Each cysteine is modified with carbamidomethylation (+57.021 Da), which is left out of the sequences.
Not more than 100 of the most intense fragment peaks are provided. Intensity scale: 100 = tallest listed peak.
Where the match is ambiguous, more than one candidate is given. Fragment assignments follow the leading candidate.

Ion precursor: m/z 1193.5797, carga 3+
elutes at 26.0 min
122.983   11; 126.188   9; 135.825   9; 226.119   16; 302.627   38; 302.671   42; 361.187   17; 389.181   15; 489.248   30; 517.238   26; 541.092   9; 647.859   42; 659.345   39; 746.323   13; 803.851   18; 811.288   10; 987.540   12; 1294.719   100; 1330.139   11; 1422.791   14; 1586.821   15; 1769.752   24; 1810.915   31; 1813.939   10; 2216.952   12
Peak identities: 226.119 [int(PGA)]; 389.181 [int(AYPG)]; 517.238 [int(PGAYGA)]; 647.859 [y13++]; 659.345 [y7]; 746.323 [b6]; 987.540 [y10]; 1294.719 [y13]; 1422.791 [y15]; 1810.915 [y19]
Assignment: EQHHDVSQGTLGMNAYPGAYGAPPLSQLPFGGGPK (uncertain)

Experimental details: Biological source: Brachypodium distachyon. The sample: material: leaf; health: healthy; extract: co-immunoprecipitation eluate, in-gel trypsin digest. The digesting enzyme was trypsin. Measured on Q Exactive HF (HCD).